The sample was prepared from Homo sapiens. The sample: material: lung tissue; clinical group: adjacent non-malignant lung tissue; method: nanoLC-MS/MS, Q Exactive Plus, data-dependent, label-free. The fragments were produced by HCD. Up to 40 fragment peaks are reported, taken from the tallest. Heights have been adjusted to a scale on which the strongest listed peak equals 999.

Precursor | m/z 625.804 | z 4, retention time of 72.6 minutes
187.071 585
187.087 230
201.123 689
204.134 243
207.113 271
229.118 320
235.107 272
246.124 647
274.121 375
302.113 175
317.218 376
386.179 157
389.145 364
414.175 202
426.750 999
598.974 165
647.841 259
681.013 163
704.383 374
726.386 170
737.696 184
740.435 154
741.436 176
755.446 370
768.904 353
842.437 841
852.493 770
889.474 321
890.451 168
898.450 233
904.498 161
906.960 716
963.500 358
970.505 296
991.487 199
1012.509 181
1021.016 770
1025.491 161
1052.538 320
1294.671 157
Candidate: ADSWDLEFEINKYSNKQDLGK [high]
Formula: C111H166N28O38; Intensity explained: 63%; Cleavages seen: 12 of 20; Order taken from the database: A1-D2, S3-W4, N11-K12, S14-D18, G20-K21
Assignments:
204.134,y(2)
317.218,y(3)
889.474,y(8)
1052.538,y(9)
1294.671,y(11)
647.841,y(11)^2+
704.383,y(12)^2+
768.904,y(13)^2+
842.437,y(14)^2+
906.960,y(15)^2+
963.500,y(16)^2+
1021.016,y(17)^2+
681.013,y(17)^3+
187.071,b(2)
898.450,y(15)-17^2+
1012.509,y(17)-17^2+
201.123,int(DL-28)
229.118,int(DL)
246.124,int(SW-28)
274.121,int(SW)
302.113,int(WD)
389.145,int(DSW)